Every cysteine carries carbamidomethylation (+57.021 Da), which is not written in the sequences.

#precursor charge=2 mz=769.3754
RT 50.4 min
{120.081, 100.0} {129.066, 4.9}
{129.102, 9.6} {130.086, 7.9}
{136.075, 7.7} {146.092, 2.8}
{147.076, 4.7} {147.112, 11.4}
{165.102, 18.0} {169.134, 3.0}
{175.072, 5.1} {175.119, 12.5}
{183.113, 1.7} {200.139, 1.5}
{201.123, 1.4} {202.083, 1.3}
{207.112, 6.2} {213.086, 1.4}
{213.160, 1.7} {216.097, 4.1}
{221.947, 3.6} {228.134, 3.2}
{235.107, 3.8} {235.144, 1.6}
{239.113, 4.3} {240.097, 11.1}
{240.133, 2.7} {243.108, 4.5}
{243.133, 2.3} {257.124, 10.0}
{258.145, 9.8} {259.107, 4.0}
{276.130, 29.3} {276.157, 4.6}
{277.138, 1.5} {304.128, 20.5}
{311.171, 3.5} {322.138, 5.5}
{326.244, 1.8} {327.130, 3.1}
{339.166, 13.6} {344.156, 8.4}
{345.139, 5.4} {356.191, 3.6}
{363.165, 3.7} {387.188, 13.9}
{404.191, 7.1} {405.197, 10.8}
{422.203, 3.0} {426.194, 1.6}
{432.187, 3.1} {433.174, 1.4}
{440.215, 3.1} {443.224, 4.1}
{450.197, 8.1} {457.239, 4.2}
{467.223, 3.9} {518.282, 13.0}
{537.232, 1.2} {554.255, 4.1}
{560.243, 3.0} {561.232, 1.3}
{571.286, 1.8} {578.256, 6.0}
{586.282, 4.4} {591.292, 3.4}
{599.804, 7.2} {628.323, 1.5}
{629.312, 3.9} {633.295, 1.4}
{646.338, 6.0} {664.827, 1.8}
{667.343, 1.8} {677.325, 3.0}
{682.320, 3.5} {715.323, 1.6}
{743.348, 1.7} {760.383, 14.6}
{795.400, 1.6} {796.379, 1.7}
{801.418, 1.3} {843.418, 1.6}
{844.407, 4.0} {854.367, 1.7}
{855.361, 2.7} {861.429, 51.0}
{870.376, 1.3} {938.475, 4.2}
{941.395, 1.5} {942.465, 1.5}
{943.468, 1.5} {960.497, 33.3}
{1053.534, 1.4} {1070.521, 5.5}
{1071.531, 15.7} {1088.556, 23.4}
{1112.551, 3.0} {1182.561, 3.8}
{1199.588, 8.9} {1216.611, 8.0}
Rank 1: SSFQQVTNQLEEK (prob. 99%)
Elemental formula: C65H104N18O25
Calculated monoisotopic mass: 1536.7420 Da
Intensity explained: 71%
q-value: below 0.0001
Protein: Golgin subfamily A member 4 (Golga4, Q91VW5)
Position in protein: 1305-1317
Species: Mus musculus
Measured neutral mass: 1536.736 Da
Residues whose order the peaks leave open: none
Ions assigned:
- 120.081: Imm-F
- 129.102: y(1)-H2O
- 130.086: y(1)-NH3
- 147.076: a(2)
- 147.112: y(1)
- 175.072: b(2)
- 183.113: internal-VT-H2O
- 200.139: internal-QV-CO
- 201.123: internal-VT
- 207.112: internal-SF-CO
- 216.097: internal-TN
- 228.134: internal-QV
- 235.107: internal-SF
- 243.108: internal-NQ
- 243.133: internal-LE
- 257.124: internal-QQ
- 258.145: y(2)-H2O
- 276.157: y(2)
- 304.128: b(3)-H2O
- 322.138: b(3)
- 344.156: internal-TNQ
- 356.191: internal-QQV
- 363.165: internal-SFQ
- 387.188: y(3)-H2O
- 404.191: internal-FQQ
- 405.197: y(3)
- 422.203: a(4)
- 432.187: b(4)-H2O
- 433.174: b(4)-NH3
- 443.224: internal-QVTN
- 450.197: b(4)
- 457.239: internal-QQVT
- 518.282: y(4)
- 560.243: b(5)-H2O
- 561.232: b(5)-NH3
- 578.256: b(5)
- 599.804: y(10)-H2O++
- 628.323: y(5)-H2O
- 629.312: y(5)-NH3
- 646.338: y(5)
- 677.325: b(6)
- 743.348: y(6)-NH3
- 760.383: y(6)
- 843.418: y(7)-H2O
- 844.407: y(7)-NH3
- 861.429: y(7)
- 943.468: y(8)-NH3
- 960.497: y(8)
- 1071.531: y(9)-NH3
- 1088.556: y(9)
- 1199.588: y(10)-NH3
- 1216.611: y(10)

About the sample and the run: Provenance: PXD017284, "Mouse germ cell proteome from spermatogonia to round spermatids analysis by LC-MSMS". The sample under study is from Mus musculus. Sample conditions: material: male germ cells; time: round spermatids; fraction: fraction 1. Proteins were subjected to digestion with trypsin. Run on Q Exactive HF, fragmented with HCD.